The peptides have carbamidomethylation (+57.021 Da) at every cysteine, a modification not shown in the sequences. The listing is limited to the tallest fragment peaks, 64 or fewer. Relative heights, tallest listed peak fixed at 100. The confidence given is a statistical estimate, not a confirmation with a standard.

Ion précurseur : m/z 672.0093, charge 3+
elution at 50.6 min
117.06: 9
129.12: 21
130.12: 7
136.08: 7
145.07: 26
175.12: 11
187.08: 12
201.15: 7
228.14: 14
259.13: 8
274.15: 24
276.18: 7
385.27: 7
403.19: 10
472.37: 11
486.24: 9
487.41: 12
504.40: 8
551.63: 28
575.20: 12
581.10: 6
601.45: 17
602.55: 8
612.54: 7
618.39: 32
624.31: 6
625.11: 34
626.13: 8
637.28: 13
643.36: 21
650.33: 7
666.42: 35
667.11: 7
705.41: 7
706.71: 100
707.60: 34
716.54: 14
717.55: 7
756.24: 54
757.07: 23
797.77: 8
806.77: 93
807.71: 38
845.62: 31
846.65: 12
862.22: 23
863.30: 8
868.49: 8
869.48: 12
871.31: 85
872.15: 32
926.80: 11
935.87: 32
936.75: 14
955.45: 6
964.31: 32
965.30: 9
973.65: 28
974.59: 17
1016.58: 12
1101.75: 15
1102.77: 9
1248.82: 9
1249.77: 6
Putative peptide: SGEETVYFKKEDEALLR
How sure: 0.99
Lower-ranked matches: n/a
Modifications: none; Formula: C89H140N22O31; Calculated mass: 2013.0055 Da; Intensity explained: 70%; Bonds covered: 15 of 16; From protein: Uncharacterized protein (TGME49_215350, A0A125YJP3); Neutral mass: 2013.006 Da; Order not fixed by the main ion series: none
Assigned peaks: y1+ at 175.12, y3++ at 201.15, y4+ at 472.37, y5+ at 601.45, y6+ at 716.54, y7+ at 845.62, y8+ at 973.65, y8++ at 487.41, y9+ at 1101.75, y9++ at 551.63, y10+ at 1248.82, y10++ at 625.11, y11++ at 706.71, y12++ at 756.24, y13++ at 806.77, y14++ at 871.31, y14+++ at 581.10, y15++ at 935.87, y15+++ at 624.31, y16++ at 964.31, y16+++ at 643.36, b2+ at 145.07, b3+ at 274.15, b4+ at 403.19, y14-H2O++ at 862.22, y15-H2O++ at 926.80, b4-H2O+ at 385.27, b5-H2O+ at 486.24, a2+ at 117.06, b5+ or y12+++ at 504.40, parent-H2O+++ at 666.42, immonium Y at 136.08, y5+ isotope at 602.55, y6+ isotope at 717.55, y7+ isotope at 846.65, y8+ isotope at 974.59, y9+ isotope at 1102.77, y10+ isotope at 1249.77

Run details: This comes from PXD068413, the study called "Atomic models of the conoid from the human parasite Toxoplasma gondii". The sample originates from Toxoplasma gondii. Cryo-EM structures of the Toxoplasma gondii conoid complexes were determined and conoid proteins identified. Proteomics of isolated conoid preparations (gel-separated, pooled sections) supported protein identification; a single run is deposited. The proteins had been digested by trypsin. Instrument | Orbitrap Eclipse. Fragment masses are of low resolution, good to about 0.5 m/z.